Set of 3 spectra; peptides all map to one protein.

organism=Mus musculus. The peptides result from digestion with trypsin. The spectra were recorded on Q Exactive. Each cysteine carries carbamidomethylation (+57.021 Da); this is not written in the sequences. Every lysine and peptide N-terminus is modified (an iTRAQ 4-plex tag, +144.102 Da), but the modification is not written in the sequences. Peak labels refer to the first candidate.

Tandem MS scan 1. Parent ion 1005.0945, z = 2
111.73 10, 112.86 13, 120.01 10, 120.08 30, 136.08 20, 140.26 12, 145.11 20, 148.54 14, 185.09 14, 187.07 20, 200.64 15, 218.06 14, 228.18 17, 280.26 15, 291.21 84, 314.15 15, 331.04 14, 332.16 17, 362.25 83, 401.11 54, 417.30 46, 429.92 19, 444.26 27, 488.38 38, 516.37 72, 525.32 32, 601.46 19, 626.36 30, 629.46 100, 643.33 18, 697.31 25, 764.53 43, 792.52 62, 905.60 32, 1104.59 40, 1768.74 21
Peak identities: y1 (291.21), y2 (362.25), y3 (525.32), y4 (626.36), y8 (1104.59), b1 (417.30), b2 (516.37), b3 (629.46), b4 (792.52), b5 (905.60), a2 (488.38), a3 (601.46), a4 (764.53), internal-PS (185.09), internal-PSF-H2O (314.15), internal-PSF (332.16), immonium F (120.08), immonium Y (136.08), tag ion (145.11)
Putative peptide: KVLYLPSFFTYAK (almost certain, 99%)

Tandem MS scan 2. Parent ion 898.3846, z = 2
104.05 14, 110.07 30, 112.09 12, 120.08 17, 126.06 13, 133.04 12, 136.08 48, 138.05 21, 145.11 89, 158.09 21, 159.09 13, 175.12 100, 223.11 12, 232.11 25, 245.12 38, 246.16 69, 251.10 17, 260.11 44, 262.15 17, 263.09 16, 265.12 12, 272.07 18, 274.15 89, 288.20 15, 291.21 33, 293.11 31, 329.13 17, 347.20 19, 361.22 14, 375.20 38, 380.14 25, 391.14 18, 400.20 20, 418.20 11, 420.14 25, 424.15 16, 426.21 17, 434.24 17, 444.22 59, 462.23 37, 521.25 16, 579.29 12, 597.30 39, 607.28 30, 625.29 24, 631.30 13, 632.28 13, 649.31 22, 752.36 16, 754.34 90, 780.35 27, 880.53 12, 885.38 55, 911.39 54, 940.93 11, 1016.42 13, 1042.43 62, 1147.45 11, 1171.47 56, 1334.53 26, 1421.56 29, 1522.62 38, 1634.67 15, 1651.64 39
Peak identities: y1 (175.12), y2 (262.15), y3 (361.22), y4 (521.25), y5 (649.31), y6 (780.35), y7 (911.39), y8 (1042.43), y9 (1171.47), y10 (1334.53), y11 (1421.56), y12 (1522.62), b1 (274.15), b2 (375.20), b3 (462.23), b4 (625.29), b5 (754.34), b6 (885.38), b7 (1016.42), b8 (1147.45), y1-NH3 (158.09), y2-NH3 (245.12), y5-H2O (631.30), y5-NH3 (632.28), b3-H2O (444.22), b4-H2O (607.28), a1 (246.16), a2 (347.20), a3 (434.24), a4 (597.30), internal-SY-CO (223.11), internal-MQ-CO (232.11), internal-SY (251.10), internal-MQ (260.11), internal-MM (263.09), internal-YE-CO (265.12), internal-YE (293.11), internal-SYE (380.14), internal-MMQ (391.14), internal-MQC (420.14), internal-YEM (424.15), immonium M (104.05), immonium R-NH3 (112.09), immonium C(cam) (133.04), immonium Y (136.08), tag ion (145.11)
Putative peptide: ETSYEMMMQCVSR (almost certain, 99%)

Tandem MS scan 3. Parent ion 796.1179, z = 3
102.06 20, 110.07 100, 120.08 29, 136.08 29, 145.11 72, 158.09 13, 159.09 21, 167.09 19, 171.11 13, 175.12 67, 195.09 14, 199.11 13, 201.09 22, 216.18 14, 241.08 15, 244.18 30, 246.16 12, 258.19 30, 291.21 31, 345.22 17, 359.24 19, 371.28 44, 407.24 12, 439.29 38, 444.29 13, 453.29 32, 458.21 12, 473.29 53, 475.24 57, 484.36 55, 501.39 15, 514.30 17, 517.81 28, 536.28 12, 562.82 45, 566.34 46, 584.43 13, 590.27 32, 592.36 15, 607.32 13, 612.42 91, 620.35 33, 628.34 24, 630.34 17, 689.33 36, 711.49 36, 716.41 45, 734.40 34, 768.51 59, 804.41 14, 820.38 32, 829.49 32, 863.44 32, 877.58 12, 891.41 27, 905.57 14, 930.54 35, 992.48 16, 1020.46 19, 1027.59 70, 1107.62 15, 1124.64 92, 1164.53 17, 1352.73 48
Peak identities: y1 (175.12), y3 (345.22), y4 (444.29), y7 (716.41), y8 (829.49), y9 (930.54), y10 (1027.59), y10++ (514.30), y11 (1124.64), y11++ (562.82), y12++ (628.34), y13 (1352.73), b1 (258.19), b2 (371.28), b3 (484.36), b4 (612.42), b5 (711.49), b6 (768.51), b7 (905.57), b7++ (453.29), b8++ (517.81), b9++ (566.34), y1-NH3 (158.09), y11-NH3 (1107.62), a4 (584.43), a7 (877.58), internal-GH-CO (167.09), internal-LG (171.11), internal-GH (195.09), internal-PT (199.11), immonium E (102.06), immonium H (110.07), tag ion (145.11)
Putative peptide: LLIQVGHEPMPPTLGTNVLGR (almost certain, 99%)

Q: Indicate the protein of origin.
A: Mitochondrial carrier homolog 1 (Mtch1, Q791T5).

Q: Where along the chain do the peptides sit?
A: LLIQVGHEPMPPTLGTNVLGR (104-124), KVLYLPSFFTYAK (125-137), ETSYEMMMQCVSR (197-209).

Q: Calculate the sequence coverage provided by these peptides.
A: Sequence coverage is 12% (47 of 389 residues).